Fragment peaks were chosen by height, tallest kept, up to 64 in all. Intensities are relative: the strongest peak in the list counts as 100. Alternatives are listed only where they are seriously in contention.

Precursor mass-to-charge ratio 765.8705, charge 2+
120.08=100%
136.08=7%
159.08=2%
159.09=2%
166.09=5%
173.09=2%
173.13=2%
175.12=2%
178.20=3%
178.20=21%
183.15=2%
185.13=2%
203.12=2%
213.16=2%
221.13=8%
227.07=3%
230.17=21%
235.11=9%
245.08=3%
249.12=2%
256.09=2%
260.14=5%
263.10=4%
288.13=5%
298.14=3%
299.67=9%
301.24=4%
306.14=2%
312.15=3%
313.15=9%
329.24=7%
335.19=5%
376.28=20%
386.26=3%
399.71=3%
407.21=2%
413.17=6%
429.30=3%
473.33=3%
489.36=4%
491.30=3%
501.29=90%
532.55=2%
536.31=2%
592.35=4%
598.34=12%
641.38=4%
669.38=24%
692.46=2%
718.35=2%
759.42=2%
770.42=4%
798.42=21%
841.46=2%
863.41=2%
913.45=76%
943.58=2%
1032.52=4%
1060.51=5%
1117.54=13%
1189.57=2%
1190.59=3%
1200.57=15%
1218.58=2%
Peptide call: [TMT6plex]-VGDPAEDFGTFF (almost certain)
Elemental formula: C69[13C]4H100N13[15N]O22
Calculated monoisotopic mass: 1529.7241 Da
Backbone bonds with an ion: 11 of 11
Taxon: Mus musculus
Precursor neutral mass: 1529.726 Da
Cleavage: one end was not made by the enzyme
Order not shown by the fragments: none
Identified fragments: {"immonium F": 120.08, "int GT": 159.08, "y1": 166.09, "int TF-CO": 221.13, "int ED-H2O": 227.07, "tag ion": 230.17, "int DF-CO": 235.11, "int ED": 245.08, "int TF": 249.12, "int DF": 263.10, "int FGT-H2O": 288.13, "int PAE": 298.14, "a1": 301.24, "int FGT": 306.14, "y2": 313.15, "b1": 329.24, "b2": 386.26, "int DPAE": 413.17, "b3": 501.29, "b4": 598.34, "a5": 641.38, "b5": 669.38, "a6": 770.42, "b6": 798.42, "b7": 913.45, "a8": 1032.52, "b8": 1060.51, "b9": 1117.54, "a10": 1190.59, "b10-H2O": 1200.57, "b10": 1218.58}

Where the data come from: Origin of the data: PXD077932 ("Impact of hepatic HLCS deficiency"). The sample analysed here came from Mus musculus. Sample conditions: run type: fraction series; material: liver; genotype: Hlcs floxed; time: 24 h fasted; tmt mix: eGFP-injected control and iCre-injected Hlcs liver knockout; fraction: 14. Proteolysis was carried out with trypsin. Instrument: Orbitrap Fusion Lumos, HCD.